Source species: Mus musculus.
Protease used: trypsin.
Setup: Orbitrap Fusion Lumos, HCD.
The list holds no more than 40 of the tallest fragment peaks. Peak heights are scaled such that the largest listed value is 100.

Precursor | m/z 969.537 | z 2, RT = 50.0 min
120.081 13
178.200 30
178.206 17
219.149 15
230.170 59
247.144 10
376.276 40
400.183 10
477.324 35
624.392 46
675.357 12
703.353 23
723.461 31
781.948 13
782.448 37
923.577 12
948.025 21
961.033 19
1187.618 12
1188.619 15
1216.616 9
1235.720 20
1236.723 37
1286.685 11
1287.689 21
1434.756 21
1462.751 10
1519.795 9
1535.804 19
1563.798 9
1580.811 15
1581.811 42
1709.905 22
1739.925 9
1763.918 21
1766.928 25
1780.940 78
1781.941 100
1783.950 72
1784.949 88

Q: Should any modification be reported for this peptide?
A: Yes: a TMT 6/10/11-plex tag on K15.

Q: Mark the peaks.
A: {"120.081": "immonium F", "219.149": "a2", "230.170": "tag ion", "247.144": "b2", "376.276": "y1", "400.183": "PTNS internal", "477.324": "y2", "624.392": "y3", "675.357": "a6", "703.353": "b6", "723.461": "y4", "781.948": "y12(2+)", "923.577": "y6", "1235.720": "y9"}

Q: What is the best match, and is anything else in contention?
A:
1. VFEGNRPTNSIVFTK(tmt) (99%)

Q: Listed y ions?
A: y1, y2, y3, y4, y6, y9 and y12.

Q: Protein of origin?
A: Glucose-6-phosphate isomerase (Gpi, P06745), residues 467 to 481.

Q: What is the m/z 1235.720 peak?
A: m/z: 1235.720 | Ion: y9 | Description: the last 9 residues (PTNSIVFTK), charge 1+

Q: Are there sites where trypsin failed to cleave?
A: Count: 0.